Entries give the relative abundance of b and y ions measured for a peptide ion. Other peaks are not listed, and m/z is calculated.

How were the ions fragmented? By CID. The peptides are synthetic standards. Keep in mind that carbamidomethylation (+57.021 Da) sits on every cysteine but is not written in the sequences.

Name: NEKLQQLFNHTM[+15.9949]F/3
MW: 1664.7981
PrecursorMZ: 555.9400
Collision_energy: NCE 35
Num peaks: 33
166.086 55 y1
243.140 5 b4++
244.093 38 b2
276.118 2 y4++
307.169 9 b5++
313.122 31 y2
333.139 4 y5++
371.198 115 b6++
372.188 21 b3
406.673 76 y6++
414.169 131 y3
427.740 257 b7++
463.215 81 y7++
485.272 39 b4
501.274 390 b8++
527.245 102 y8++
551.228 3 y4
591.274 20 y9++
613.330 54 b5
626.825 53 b10++
665.271 171 y5
677.349 103 b11++
711.864 253 y11++
741.389 124 b6
750.867 999 b12++
776.385 58 y12++
812.340 395 y6
854.473 41 b7
925.424 79 y7
1001.541 1 b8
1053.482 11 y8
1115.584 2 b9
1252.643 1 b10

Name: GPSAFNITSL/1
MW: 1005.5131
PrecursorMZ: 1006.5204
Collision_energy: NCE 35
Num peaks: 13
313.151 13 b4
320.182 26 y3
433.266 19 y4
460.219 103 b5
547.309 102 y5
574.262 76 b6
687.346 396 b7
694.377 67 y6
765.414 60 y7
788.394 681 b8
852.446 45 y8
875.426 999 b9
949.499 19 y9

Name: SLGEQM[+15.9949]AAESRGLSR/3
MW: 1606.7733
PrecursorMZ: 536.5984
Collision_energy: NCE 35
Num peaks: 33
175.119 4 y1
188.121 1 y3++
201.123 44 b2
258.145 9 b3
262.151 1 y2
294.682 3 y5++
338.198 26 y6++
375.235 4 y3
387.187 15 b4
402.720 30 y7++
432.257 4 y4
438.238 21 y8++
473.757 22 y9++
515.246 59 b5
547.275 28 y10++
588.358 5 y5
588.769 5 b11++
611.304 94 y11++
617.280 5 b12++
662.281 7 b6
673.822 10 b13++
675.825 49 y12++
704.336 999 y13++
717.338 4 b14++
733.319 8 b7
760.878 7 y14++
804.356 3 b8
804.432 3 y7
875.469 3 y8
933.398 4 b9
946.506 1 y9
1020.430 1 b10
1221.600 1 y11

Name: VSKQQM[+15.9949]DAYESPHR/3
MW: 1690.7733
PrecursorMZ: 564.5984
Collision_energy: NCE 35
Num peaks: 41
158.105 1 b3++
175.119 75 y1
187.108 41 b2
205.119 51 y3++
222.134 5 b4++
248.635 86 y4++
286.164 8 b5++
312.178 51 y2
313.156 48 y5++
315.203 59 b3
359.681 29 b6++
394.688 162 y6++
409.231 548 y3
417.195 166 b7++
430.206 254 y7++
443.261 131 b4
452.713 227 b8++
487.720 70 y8++
496.263 909 y4
534.245 273 b9++
571.320 33 b5
598.766 166 b10++
625.267 999 y10++
625.305 999 y5
642.282 206 b11++
689.296 167 y11++
690.809 60 b12++
718.355 100 b6
753.344 563 y12++
759.338 272 b13++
788.369 888 y6
796.860 715 y13++
833.382 120 b7
859.406 127 y7
904.419 207 b8
974.433 67 y8
1067.483 56 b9
1121.468 6 y9
1196.525 42 b10
1283.557 15 b11
1380.610 1 b12

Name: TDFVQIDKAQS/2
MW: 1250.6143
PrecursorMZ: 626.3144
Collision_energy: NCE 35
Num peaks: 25
217.082 28 b2
234.108 22 y2
305.146 13 y3
331.179 1 y6++
364.150 106 b3
395.209 4 y7++
433.241 37 y4
444.743 7 y8++
463.219 105 b4
474.245 15 b8++
509.764 149 b9++
518.277 238 y9++
548.267 124 y5
573.793 999 b10++
591.277 92 b5
661.352 121 y6
704.361 126 b6
789.410 150 y7
819.388 64 b7
888.479 45 y8
947.483 82 b8
1018.520 173 b9
1035.547 21 y9
1146.579 11 b10
1150.574 1 y10

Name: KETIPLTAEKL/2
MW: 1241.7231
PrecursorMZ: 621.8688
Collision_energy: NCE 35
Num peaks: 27
258.145 326 b2
260.197 96 y2
281.166 1 y5++
285.168 10 b5++
359.193 48 b3
386.234 33 y7++
389.239 46 y3
392.234 10 b7++
427.753 95 b8++
442.776 105 y8++
460.277 44 y4
472.277 457 b4
492.274 196 b9++
493.300 36 y9++
556.322 666 b10++
561.324 105 y5
569.329 46 b5
674.408 28 y6
682.413 114 b6
771.461 999 y7
783.461 105 b7
854.498 133 b8
884.545 95 y8
983.541 500 b9
985.593 258 y9
1111.636 37 b10
1114.635 314 y10